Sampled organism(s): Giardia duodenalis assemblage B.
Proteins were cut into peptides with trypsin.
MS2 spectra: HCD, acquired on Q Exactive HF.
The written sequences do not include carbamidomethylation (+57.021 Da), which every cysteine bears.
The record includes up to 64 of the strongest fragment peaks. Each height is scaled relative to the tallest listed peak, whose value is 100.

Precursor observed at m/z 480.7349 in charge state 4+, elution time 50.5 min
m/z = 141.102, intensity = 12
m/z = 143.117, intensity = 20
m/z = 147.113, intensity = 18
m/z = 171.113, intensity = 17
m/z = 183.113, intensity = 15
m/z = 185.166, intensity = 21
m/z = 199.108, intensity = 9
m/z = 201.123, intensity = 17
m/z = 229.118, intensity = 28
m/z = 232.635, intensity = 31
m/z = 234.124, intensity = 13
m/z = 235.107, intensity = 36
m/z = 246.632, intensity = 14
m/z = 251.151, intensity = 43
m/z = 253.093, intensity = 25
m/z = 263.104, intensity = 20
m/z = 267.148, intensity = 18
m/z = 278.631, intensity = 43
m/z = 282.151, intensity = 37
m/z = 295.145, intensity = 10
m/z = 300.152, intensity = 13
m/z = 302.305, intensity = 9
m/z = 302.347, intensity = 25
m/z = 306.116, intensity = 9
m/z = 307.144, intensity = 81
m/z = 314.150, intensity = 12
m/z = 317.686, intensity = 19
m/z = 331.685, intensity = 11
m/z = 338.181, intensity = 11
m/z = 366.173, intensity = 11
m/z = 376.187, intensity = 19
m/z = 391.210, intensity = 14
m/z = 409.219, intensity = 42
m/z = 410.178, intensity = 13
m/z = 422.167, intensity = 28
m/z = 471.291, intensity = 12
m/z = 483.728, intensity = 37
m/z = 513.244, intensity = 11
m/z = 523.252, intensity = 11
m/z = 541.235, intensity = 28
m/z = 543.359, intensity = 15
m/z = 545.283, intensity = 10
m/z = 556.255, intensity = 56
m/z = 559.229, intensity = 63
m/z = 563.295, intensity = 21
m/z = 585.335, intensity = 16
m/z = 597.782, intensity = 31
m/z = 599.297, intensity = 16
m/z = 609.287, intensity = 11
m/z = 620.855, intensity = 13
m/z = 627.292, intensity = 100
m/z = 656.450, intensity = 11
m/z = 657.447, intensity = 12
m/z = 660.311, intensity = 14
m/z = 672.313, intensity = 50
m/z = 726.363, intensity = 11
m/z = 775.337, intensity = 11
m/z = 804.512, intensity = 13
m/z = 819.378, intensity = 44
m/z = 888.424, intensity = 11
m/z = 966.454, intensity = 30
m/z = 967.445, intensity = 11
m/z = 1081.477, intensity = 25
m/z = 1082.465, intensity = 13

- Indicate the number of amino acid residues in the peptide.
  16 amino acid residues.

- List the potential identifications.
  {"LHSAM[+15.9949]AVLDFFLHDCK": "99%"}

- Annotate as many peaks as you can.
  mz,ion
143.12,int. AV-CO
147.11,y1
171.11,int. AV
201.12,int. LD-CO
229.12,int. LD
235.11,int. DF-CO
251.15,b2
253.09,int. HD
263.10,int. DF
267.15,int. FF-CO
278.63,b5^2
295.15,int. FF
307.14,y2
314.15,b6^2
338.18,b3
376.19,int. LDF
391.21,b4-H2O
409.22,b4
422.17,y3
483.73,y7^2
513.24,int. FLHD
523.25,int. LDFF
545.28,int. FFLH
556.26,b5
559.23,y4
563.30,b6-CH4SO
597.78,y9^2
599.30,a6
609.29,b6-H2O
627.29,b6
672.31,y5
726.36,b7
819.38,y6
966.45,y7
1081.48,y8

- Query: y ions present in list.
  y1, y2, y3, y4, y5, y6, y7, y8 and y9.

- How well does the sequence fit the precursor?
  theoretical_mz=480.7340; error=+1.8 ppm.

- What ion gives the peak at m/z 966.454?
  m/z 966.454 corresponds to y7, i.e. the last 7 residues (FFLHDCK), charge 1+.

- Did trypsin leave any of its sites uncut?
  It has none.